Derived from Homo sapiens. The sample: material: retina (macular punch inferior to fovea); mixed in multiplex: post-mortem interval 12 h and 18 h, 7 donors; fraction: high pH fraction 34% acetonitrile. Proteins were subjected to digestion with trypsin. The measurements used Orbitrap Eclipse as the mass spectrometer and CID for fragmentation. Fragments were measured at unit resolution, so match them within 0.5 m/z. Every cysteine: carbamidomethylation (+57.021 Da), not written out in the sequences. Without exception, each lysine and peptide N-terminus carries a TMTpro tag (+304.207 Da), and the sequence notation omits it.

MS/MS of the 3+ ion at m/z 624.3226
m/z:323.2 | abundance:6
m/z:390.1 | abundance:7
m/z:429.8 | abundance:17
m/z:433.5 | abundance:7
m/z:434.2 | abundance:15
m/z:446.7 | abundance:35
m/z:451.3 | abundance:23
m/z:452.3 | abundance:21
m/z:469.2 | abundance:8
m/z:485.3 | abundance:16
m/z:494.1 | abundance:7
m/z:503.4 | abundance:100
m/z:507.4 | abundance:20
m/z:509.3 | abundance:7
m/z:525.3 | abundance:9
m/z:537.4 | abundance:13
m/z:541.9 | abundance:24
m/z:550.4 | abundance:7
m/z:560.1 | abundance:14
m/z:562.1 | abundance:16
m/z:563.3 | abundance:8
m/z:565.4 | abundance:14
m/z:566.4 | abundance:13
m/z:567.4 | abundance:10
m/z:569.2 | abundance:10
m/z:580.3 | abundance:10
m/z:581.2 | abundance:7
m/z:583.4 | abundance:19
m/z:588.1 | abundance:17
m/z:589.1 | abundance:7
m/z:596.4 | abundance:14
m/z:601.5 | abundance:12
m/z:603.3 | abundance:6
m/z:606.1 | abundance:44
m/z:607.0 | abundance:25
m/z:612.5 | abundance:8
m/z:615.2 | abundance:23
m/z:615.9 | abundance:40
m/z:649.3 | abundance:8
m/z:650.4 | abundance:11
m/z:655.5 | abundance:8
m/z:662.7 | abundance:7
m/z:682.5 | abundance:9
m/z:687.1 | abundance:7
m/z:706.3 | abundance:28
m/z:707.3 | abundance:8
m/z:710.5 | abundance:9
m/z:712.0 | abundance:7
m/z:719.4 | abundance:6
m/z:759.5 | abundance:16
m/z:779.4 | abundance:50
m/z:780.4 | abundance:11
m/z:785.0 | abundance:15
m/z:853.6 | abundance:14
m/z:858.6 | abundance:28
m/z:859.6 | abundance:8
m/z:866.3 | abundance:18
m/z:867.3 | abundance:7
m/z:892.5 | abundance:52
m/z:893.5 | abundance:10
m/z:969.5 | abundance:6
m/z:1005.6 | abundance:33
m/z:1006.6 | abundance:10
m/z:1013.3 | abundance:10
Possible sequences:
1. LILDVFCGSQMHF, probability 0.99
Mods: only the fixed ones | Formula: C79[13C]7H132N18[15N]2O22S2 | Bonds covered: 9 of 12 | Source protein: Glucose-6-phosphate 1-dehydrogenase (G6PD, P11413) | Protein positions: 440-452 | Observed mass: 1869.946 Da | Specificity: one end was not made by the enzyme
Matched peaks: 503.4 [a2 or b6++], 1005.6 [b6], 706.3 [y6], 858.6 [b5], 507.4 [y8++], 583.4 [b7++], 866.3 [y7], 562.1 [y4], 759.5 [b4], 785.0 [b11++], 434.2 [y3], 853.6 [b12++], 1006.6 [b6 isotope], 1013.3 [y8], 710.5 [b10-H2O++], 655.5 [b9++], 707.3 [y6 isotope], 859.6 [b5 isotope], 563.3 [y4 isotope], 649.3 [y5], 867.3 [y7 isotope], 719.4 [b10++]